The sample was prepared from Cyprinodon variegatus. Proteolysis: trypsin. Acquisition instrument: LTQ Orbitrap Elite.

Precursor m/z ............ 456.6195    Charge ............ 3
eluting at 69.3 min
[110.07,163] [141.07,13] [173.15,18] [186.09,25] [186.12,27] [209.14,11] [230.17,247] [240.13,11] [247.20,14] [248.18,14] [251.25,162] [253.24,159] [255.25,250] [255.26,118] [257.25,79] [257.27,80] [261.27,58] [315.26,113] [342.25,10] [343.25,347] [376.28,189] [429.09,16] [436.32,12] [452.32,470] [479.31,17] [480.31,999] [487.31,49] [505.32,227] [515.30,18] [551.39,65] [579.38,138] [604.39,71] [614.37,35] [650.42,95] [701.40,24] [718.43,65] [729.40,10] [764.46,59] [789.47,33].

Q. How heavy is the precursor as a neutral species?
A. That works out to 1366.837 Da: (m/z − 1.00728) × 3.

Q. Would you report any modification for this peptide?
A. Yes, report a TMT 6/10/11-plex tag on the N-terminus and a TMT 6/10/11-plex tag on K8.

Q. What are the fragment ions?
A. immonium H at 110.07, int(AN) at 186.09, whole tag at 230.17, a1 at 315.26, b1 at 343.25, y1 at 376.28, a2 at 452.32, b2 at 480.31, y2-H2O at 487.31, y2 at 505.32, a3 at 551.39, b3 at 579.38, y3 at 604.39, b4 at 650.42, y4-NH3 at 701.40, y4 at 718.43, b5 at 764.46, y5 at 789.47

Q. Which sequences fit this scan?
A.
* [TMT6plex]-LHVANVEK[TMT6plex], 0.99